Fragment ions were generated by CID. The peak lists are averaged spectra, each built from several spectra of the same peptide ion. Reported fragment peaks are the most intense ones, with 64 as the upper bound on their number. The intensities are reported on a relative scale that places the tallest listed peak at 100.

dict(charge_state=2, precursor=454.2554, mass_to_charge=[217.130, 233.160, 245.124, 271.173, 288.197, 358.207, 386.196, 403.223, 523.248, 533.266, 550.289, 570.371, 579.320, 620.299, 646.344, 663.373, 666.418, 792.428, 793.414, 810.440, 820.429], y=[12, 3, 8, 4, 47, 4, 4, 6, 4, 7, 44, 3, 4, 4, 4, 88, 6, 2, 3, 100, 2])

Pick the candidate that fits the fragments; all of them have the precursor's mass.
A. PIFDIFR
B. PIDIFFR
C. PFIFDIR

PFIFDIR (C). b and y ions that find a matching peak: 3 for A, 1 for B and 8 for C.

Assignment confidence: confident
What each peak is:
  288.197 y2 +IR
  403.223 y3 +D
  550.289 y4 +F
  663.373 y5 +I
  810.440 y6 +F
  245.124 b2 +PF
  358.207 b3 +I
  620.299 b5 +FD
  271.173 y2-NH3
  386.196 y3-NH3
  533.266 y4-NH3
  646.344 y5-NH3
  792.428 y6-H2O
  793.414 y6-NH3
  217.130 a2
  523.248 int FIFD